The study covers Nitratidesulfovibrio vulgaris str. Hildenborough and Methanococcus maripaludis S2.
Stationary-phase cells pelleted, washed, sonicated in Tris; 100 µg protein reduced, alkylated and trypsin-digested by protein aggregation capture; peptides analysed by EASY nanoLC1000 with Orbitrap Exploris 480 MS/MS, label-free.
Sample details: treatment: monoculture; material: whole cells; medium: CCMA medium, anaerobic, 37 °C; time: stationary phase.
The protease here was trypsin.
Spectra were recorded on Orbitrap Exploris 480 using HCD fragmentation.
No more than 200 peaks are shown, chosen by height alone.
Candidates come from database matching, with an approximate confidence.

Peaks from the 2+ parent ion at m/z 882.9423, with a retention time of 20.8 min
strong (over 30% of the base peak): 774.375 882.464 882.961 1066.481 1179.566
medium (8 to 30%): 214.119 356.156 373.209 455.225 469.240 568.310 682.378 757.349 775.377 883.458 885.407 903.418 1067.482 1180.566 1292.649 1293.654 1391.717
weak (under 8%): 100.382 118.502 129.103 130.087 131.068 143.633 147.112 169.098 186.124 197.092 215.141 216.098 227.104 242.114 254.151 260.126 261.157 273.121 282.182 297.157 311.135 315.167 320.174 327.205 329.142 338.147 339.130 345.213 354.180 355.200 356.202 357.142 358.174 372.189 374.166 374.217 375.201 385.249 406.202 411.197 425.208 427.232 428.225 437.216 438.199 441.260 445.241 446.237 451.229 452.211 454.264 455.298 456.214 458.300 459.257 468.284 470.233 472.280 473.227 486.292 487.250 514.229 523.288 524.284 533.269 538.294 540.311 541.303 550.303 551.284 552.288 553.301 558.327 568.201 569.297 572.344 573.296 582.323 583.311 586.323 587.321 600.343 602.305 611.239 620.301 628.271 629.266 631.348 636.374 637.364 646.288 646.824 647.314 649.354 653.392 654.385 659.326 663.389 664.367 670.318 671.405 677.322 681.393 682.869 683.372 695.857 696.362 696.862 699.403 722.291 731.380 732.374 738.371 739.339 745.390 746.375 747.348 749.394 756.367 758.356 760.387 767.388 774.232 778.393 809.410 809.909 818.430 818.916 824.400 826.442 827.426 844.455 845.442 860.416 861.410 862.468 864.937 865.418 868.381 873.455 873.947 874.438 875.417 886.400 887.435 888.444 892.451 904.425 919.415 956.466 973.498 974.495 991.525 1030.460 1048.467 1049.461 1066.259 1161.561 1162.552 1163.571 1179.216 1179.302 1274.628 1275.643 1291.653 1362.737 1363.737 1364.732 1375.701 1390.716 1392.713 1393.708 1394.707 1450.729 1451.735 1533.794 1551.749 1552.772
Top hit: VNTGTIIYEPGSSANNK [0.99]
Modified residues: none | Formula: C75H121N21O28 | Theoretical neutral mass: 1763.8690 Da | Mass error: +0.6 ppm | Explained intensity: 57% | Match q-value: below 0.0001 | Protein: Pyruvate synthase subunit PorD (porD, Q6LX46) | Neutral mass: 1763.870 Da | Order not shown by the fragments: V1-N2
Assignments: {"129.103": "y1-H2O", "130.087": "y1-NH3", "147.112": "y1", "186.124": "a2", "197.092": "b2-NH3", "214.119": "b2", "215.141": "internal TI", "216.098": "internal NT", "227.104": "internal EP", "242.114": "internal PGS", "260.126": "internal TGT", "261.157": "y2", "273.121": "internal NTG", "297.157": "b3-H2O", "315.167": "b3", "354.180": "b4-H2O", "358.174": "y3-NH3", "372.189": "b4", "374.166": "internal NTGT", "375.201": "y3", "428.225": "y4-H2O", "446.237": "y4", "452.211": "y9^2", "455.225": "b5-H2O", "456.214": "b5-NH3", "514.229": "internal PGSSAN", "533.269": "y5", "558.327": "a6", "568.310": "b6-H2O", "569.297": "b6-NH3", "586.323": "b6", "587.321": "b6 iso1", "620.301": "y6", "646.824": "y12^2", "671.405": "a7", "677.322": "y7", "681.393": "b7-H2O", "682.378": "b7-NH3", "699.403": "b7", "756.367": "y8-H2O", "757.349": "y8-NH3", "758.356": "y8-NH3 iso1", "767.388": "y15-H2O^2", "774.375": "y8", "775.377": "y8 iso1", "824.400": "y16-H2O^2", "844.455": "b8-H2O", "845.442": "b8-NH3", "862.468": "b8", "873.947": "prec-H2O^2", "885.407": "y9-H2O", "903.418": "y9", "904.425": "y9 iso1", "973.498": "b9-H2O", "974.495": "b9-H2O iso1", "1048.467": "y10-H2O", "1049.461": "y10-NH3", "1066.481": "y10", "1067.482": "y10 iso1", "1161.561": "y11-H2O", "1162.552": "y11-NH3", "1179.566": "y11", "1180.566": "y11 iso1", "1274.628": "y12-H2O", "1292.649": "y12", "1293.654": "y12 iso1", "1375.701": "y13-H2O", "1450.729": "y14", "1451.735": "y14 iso1"}
Likely also present: RYPGGQLDKFEVPEK (2+), giving b2 320.174, y3 373.209, y4 472.280, b6 659.326, b8 887.435, b11 1291.653, b12 1390.716